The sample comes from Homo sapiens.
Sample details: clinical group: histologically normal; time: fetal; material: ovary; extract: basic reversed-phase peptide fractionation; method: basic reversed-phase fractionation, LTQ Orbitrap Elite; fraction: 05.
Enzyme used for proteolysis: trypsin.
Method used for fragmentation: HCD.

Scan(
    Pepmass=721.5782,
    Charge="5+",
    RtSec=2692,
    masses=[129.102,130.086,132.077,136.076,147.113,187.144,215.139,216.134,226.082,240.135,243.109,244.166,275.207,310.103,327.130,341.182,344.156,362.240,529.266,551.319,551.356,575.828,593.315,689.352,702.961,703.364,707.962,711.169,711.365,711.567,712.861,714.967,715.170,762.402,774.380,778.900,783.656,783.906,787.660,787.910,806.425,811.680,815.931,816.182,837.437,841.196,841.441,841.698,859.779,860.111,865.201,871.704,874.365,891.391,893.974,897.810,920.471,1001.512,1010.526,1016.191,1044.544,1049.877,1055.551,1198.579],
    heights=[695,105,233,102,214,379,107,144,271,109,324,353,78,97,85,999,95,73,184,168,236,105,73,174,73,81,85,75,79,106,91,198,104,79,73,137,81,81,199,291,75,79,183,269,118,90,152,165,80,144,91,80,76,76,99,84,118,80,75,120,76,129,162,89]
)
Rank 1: NQTLTENLLKKEQDYTKLEEKHNEESVSKK (good, 90%)
Mods: none | Molecular formula: C154H255N43O56 | Calculated mass: 3602.8428 Da | Share of listed intensity explained: 33% | Order not shown by the fragments: N1-Q2, E6-L9, E12-K17, L18-E20, E24-V27
Marked peaks:
m/z 129.102: y(1)-H2O
m/z 130.086: y(1)-NH3
m/z 136.076: Imm-Y
m/z 147.113: y(1)
m/z 226.082: b(2)-NH3
m/z 243.109: b(2)
m/z 275.207: y(2)
m/z 327.130: b(3)-NH3
m/z 344.156: b(3)
m/z 362.240: y(3)
m/z 529.266: y(9)++
m/z 593.315: y(10)++
m/z 762.402: b(13)-NH3++
m/z 774.380: y(19)+++
m/z 778.900: y(13)++
m/z 806.425: y(7)
m/z 859.779: y(21)+++
m/z 860.111: y(21)+++ M+1
m/z 920.471: y(8)
m/z 1016.191: y(25)+++
m/z 1049.877: y(26)+++